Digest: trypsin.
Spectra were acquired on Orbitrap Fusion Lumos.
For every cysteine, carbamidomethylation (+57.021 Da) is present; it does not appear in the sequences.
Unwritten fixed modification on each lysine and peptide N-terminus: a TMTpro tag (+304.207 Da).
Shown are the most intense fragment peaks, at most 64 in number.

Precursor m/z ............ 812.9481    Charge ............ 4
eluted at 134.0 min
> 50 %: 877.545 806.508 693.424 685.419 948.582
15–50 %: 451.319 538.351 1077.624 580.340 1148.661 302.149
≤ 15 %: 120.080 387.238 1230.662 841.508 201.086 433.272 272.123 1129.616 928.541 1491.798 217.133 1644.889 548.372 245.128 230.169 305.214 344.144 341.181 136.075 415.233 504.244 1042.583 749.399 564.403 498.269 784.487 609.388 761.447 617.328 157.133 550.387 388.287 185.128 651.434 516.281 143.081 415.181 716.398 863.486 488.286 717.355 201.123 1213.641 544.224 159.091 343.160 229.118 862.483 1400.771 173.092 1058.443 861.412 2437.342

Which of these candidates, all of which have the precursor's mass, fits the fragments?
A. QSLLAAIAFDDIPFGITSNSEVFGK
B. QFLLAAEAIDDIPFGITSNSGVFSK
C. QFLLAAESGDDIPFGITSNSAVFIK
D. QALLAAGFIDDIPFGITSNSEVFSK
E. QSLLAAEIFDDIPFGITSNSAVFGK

Choice B, QFLLAAEAIDDIPFGITSNSGVFSK. Matched b and y ions per candidate: 2 for A, 20 for B, 9 for C, 5 for D and 2 for E.

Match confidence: 0.99
What each peak is: y1 = 451.319 | y2 = 538.351 | y3 = 685.419 | y4 = 784.487 | y5 = 841.508 | y6 = 928.541 | y7 = 1042.583 | y8 = 1129.616 | y9 = 1230.662 | y11 = 1400.771 | y13 = 1644.889 | b1 = 433.272 | b2 = 580.340 | b3 = 693.424 | b4 = 806.508 | b5 = 877.545 | b6 = 948.582 | b7 = 1077.624 | b8 = 1148.661 | b11 = 1491.798 | y9-NH3 = 1213.641 | internal AA = 143.081 | internal LA-CO = 157.133 | internal AE-CO = 173.092 | internal LA = 185.128 | internal AE = 201.086 | internal ID-CO = 201.123 | internal PF-CO = 217.133 | internal ID = 229.118 | internal PF = 245.128 | internal AAE = 272.123 | internal PFG = 302.149 | internal AAEA = 343.160 | internal IDD = 344.144 | internal AIDD = 415.181 | internal IPFG = 415.233 | internal PFGIT = 516.281 | imm. F = 120.080 | intact tag = 305.214